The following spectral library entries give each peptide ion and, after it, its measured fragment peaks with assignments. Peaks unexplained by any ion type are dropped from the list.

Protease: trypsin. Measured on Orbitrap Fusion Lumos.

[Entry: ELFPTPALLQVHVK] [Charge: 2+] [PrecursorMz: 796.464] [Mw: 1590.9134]
Peak|mass/charge|Int.|assignment
1|110.071|7|imm. H
2|120.081|31|imm. F
3|129.102|7|y1-H2O
4|130.086|4|y1-NH3
5|141.102|4|internal PA-CO
6|147.112|9|y1
7|169.097|8|internal PA
8|171.112|21|internal PT-CO
9|199.107|12|internal PT
10|215.138|26|a2
11|225.123|8|b2-H2O
12|237.135|4|internal VH
13|243.133|33|b2
14|245.128|5|internal FP
15|246.180|5|y2
16|282.181|8|internal PAL
17|346.177|5|internal FPT
18|383.240|11|y3
19|482.309|9|y4
20|553.336|5|y10^2
21|610.370|8|y5
22|622.393|7|internal PALLQV
23|675.401|4|y12^2
24|706.430|4|y6-NH3
25|723.448|11|y6
26|836.530|13|y7
27|907.569|6|y8
28|1004.624|100|y9
29|1105.673|6|y10
30|1202.726|37|y11
END
Confidence in the match: 99%

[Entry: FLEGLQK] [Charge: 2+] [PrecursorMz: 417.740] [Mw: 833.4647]
Peak|mass/charge|Int.|assignment
1|101.071|6|imm. Q
2|120.081|100|imm. F
3|129.102|9|y1-H2O
4|130.086|3|y1-NH3
5|143.118|2|internal GL-CO
6|147.113|5|y1
7|171.112|2|internal GL
8|187.071|5|internal EG
9|215.139|6|internal LE-CO
10|233.164|45|a2
11|242.149|4|internal LQ
12|243.133|3|internal LE
13|257.160|9|y2-H2O
14|258.144|18|y2-NH3
15|261.159|7|b2
16|275.171|11|y2
17|282.144|4|internal LEG-H2O
18|299.171|5|internal GLQ
19|300.154|9|internal LEG
20|388.252|3|y3
21|445.276|17|y4
22|556.308|11|y5-H2O
23|574.318|37|y5
24|687.402|19|y6
END
Confidence in the match: 99%

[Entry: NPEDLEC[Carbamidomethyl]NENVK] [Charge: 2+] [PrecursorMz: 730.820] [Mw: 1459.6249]
Peak|mass/charge|Int.|assignment
1|102.055|14|imm. E
2|129.102|17|y1-H2O
3|130.086|19|y1-NH3
4|147.113|37|y1
5|184.108|19|a2
6|195.076|38|b2-NH3
7|199.108|16|internal PE-CO
8|212.103|35|b2
9|227.102|18|internal PE
10|244.093|14|internal NE
11|246.181|14|y2
12|324.118|34|b3-NH3
13|341.145|20|b3
14|342.129|43|internal PED
15|360.224|22|y3
16|439.140|24|b4-NH3
17|456.172|25|b4
18|489.264|13|y4
19|552.230|11|b5-NH3
20|603.308|34|y5
21|763.340|85|y6
22|874.369|39|y7-H2O
23|892.381|100|y7
24|1005.462|56|y8
25|1120.492|94|y9
26|1231.521|19|y10-H2O
27|1249.528|38|y10
28|1328.572|18|y11-H2O
29|1346.589|38|y11
END
Confidence in the match: 99%